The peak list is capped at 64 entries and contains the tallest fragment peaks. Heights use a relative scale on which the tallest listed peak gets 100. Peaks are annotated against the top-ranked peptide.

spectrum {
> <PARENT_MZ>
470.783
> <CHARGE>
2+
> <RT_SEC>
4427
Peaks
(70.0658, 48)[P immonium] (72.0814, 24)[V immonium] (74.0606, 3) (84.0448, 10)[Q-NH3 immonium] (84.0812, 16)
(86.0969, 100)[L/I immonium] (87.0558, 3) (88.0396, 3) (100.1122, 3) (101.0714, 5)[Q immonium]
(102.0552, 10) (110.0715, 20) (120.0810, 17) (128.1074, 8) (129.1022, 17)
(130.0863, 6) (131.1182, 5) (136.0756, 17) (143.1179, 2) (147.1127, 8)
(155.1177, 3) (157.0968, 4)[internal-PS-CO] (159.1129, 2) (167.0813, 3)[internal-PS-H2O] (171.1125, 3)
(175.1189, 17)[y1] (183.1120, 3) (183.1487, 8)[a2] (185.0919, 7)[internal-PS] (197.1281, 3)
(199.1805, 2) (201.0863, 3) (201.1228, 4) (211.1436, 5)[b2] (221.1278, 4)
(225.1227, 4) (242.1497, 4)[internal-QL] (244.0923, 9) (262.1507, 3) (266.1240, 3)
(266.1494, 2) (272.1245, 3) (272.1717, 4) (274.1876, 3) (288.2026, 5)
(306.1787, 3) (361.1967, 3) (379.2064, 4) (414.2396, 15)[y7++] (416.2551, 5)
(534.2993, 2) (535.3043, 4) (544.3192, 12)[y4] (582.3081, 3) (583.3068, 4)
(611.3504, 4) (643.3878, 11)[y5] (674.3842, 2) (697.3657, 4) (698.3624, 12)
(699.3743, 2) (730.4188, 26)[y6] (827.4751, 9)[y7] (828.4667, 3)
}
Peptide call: LPSVQLQR 99%
PTMs: none
Elemental formula: C41H73N13O12
Theoretical neutral mass: 939.5502 Da
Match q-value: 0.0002
Protein match: Pannexin-2 (Panx2, Q6IMP4)
Residues: 282-289
Observed mass: 939.551 Da
Order not fixed by the main ion series: Q5-Q7

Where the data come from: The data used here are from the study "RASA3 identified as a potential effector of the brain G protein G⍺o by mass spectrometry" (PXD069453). Sample source (organism): Mus musculus. Sample details: material: whole brain lysate immunoprecipitate; treatment: anti-Gαo IP, GDP; dose: 100 µM nucleotide; extract: gel plug in-gel tryptic digest. The sample was digested using trypsin. Which instrument? Q Exactive Plus.